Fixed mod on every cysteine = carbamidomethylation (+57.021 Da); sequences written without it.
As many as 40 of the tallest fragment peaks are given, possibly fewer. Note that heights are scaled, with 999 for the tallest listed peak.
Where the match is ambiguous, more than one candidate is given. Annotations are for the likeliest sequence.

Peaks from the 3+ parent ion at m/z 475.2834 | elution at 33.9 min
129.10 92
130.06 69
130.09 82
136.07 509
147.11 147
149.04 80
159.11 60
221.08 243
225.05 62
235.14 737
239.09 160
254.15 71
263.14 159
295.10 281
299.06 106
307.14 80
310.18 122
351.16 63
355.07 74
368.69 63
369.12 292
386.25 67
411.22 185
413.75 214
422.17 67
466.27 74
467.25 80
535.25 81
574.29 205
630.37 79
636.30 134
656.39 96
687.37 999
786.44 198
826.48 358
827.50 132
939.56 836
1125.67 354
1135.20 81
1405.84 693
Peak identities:
147.11 y1+ +K
656.39 y6+
826.48 y8+ +GL
413.75 y8++
939.56 y9+ +I
1125.67 y11+ +SV
129.10 y1-H2O+
130.09 y1-NH3+
467.25 b5-H2O+
630.37 b13-H2O++
Top candidate: QGISVIGLNRPAAK
Reliability: very likely
PTMs: none; Calculated monoisotopic mass: 1422.8307 Da; Share of listed intensity explained: 28%; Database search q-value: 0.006; Measured neutral mass: 1422.828 Da; Order not shown by the fragments: Q1-I3, S4-V5, G7-L8, N9-A13

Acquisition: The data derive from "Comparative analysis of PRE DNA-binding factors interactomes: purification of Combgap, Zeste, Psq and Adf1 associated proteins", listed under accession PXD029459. Taxonomy: Drosophila melanogaster. The sample: strain: S2 cells; material: nuclear extract; extract: immunoprecipitation eluate. The protease here was trypsin. The instrument in this experiment was Orbitrap Fusion Lumos.